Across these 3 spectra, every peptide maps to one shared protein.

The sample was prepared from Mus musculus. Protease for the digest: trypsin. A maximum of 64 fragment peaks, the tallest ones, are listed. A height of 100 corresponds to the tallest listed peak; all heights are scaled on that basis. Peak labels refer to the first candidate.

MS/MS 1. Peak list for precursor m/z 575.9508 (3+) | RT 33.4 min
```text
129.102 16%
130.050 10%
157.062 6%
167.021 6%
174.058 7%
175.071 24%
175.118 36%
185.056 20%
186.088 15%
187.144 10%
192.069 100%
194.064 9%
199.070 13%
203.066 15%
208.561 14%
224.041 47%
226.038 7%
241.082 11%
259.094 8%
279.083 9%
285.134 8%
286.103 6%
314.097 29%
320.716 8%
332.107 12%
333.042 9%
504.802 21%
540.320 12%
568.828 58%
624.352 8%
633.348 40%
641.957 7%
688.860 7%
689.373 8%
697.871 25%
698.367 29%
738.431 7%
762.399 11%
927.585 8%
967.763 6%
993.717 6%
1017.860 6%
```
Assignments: y1 175.118; y5++ 320.716; y9++ 504.802; y10++ 540.320; y11++ 568.828; y12++ 633.348; y13++ 697.871; y14++ 762.399; b2 203.066; b3 332.107; y6-NH3 738.431; y12-H2O++ 624.352; y13-H2O++ 688.860; b2-H2O 185.056; b3-H2O 314.097; a2 175.071; int(GAG) 186.088; int(EE-H2O) 241.082; int(EE) 259.094; y13++ 13C 698.367
Top hit: DSEEEGAGPVDRLPVR
Estimated confidence: 0.99

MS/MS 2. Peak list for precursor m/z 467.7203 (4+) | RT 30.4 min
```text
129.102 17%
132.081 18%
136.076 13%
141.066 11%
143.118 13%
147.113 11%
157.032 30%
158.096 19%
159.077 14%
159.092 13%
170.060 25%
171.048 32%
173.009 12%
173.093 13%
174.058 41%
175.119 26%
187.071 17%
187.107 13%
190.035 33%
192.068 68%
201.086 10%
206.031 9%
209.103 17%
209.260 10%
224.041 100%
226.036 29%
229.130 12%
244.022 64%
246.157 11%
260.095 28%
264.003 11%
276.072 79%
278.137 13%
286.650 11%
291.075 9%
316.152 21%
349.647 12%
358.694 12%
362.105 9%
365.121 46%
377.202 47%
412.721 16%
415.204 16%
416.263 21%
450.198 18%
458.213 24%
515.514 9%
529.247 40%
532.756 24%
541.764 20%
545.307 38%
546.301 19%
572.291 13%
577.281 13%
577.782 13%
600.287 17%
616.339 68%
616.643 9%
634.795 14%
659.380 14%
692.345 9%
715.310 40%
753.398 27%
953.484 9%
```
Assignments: y1 175.119; y2 246.157; y4 416.263; y5 545.307; y6 616.339; y7 753.398; y7++ 377.202; y8++ 412.721; y9 953.484; y10++ 541.764; y11++ 577.281; y12++ 634.795; b3 458.213; b4 529.247; b5 600.287; b6 715.310; y2-NH3 229.130; y10-H2O++ 532.756; b6-NH3++ 349.647; a5 572.291; Imm-W 159.092; y11++ 13C 577.782
Top hit: WRDAADAEEAHAEGLAR
Estimated confidence: 0.99

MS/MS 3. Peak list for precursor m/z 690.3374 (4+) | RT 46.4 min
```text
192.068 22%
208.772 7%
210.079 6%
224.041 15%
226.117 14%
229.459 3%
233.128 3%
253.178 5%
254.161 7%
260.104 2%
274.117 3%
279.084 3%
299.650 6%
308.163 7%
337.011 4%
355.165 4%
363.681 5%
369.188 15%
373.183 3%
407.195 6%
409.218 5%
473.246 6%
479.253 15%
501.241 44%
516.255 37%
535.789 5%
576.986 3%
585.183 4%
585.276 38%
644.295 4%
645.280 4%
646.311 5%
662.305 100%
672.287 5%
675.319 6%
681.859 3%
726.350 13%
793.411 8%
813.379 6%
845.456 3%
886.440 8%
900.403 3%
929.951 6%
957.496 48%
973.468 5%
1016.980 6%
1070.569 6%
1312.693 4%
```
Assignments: y5 675.319; y8 957.496; y8++ 479.253; y9 1070.569; y9++ 535.789; y11 1312.693; y13++ 793.411; y15++ 886.440; y16++ 929.951; y17++ 973.468; y18++ 1016.980; b3 373.183; b4 501.241; b5++ 299.650; b6 726.350; b6++ 363.681; b7 813.379; b7++ 407.195; b8 900.403; b6-NH3++ 355.165; a4 473.246
Top hit: SREQPQSSSGESWELLPGKEELER
Estimated confidence: 0.99

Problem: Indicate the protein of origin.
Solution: E3 ubiquitin-protein ligase Praja-1 (Pja1, O55176).

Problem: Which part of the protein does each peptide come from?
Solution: DSEEEGAGPVDRLPVR (87-102), WRDAADAEEAHAEGLAR (244-260), SREQPQSSSGESWELLPGKEELER (333-356).

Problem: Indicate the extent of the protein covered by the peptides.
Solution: Coverage = 57/578 residues = 10%.